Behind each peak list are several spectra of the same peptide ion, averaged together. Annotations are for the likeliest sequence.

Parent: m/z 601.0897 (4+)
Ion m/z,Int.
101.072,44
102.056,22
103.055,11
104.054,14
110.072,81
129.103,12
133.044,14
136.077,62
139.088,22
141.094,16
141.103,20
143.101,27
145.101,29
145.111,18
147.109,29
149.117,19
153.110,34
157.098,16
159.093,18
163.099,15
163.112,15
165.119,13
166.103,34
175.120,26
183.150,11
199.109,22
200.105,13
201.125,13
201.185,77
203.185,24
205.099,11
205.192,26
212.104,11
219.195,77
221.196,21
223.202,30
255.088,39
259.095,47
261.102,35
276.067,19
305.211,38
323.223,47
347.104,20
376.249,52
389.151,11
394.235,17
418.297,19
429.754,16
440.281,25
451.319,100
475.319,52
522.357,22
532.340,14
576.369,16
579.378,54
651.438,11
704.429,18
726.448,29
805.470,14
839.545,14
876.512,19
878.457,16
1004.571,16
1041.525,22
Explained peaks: 451.319 (y(1) +K[+304.2054]), 522.357 (y(2) +A), 579.378 (y(3) +G), 726.448 (y(4) +F), 376.249 (b(1) +[+304.2054]-A), 475.319 (b(2) +V), 576.369 (b(3) +T), 704.429 (b(4) +Q), 805.470 (b(5) +T), 876.512 (b(6) +A), 1004.571 (b(7) +Q), 347.104 (int AC[+57.0215]D), 389.151 (int C[+57.0215]DL), 101.072 (immonium Q), 133.044 (immonium C(cam)), 305.211 (cleaved tag)
ID: [+304.2054]-AVTQTAQAC[+57.0215]DLVIFGAK[+304.2054] (confidence 0.99)
Mods: an iTRAQ 8-plex tag on the N-terminus, carbamidomethylation on C9 and an iTRAQ 8-plex tag on K17 | Molecular formula: C92[13C]14H177N27[15N]2O31S | Calculated mass: 2400.3296 Da | Matched intensity: 30% | From protein: Glucose-6-phosphate 1-dehydrogenase (zwf, P0AC53) | Residues: 2-18 | Residues the ladder does not order: A8-I13

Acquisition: Organism: Escherichia coli. Fragmentation | HCD.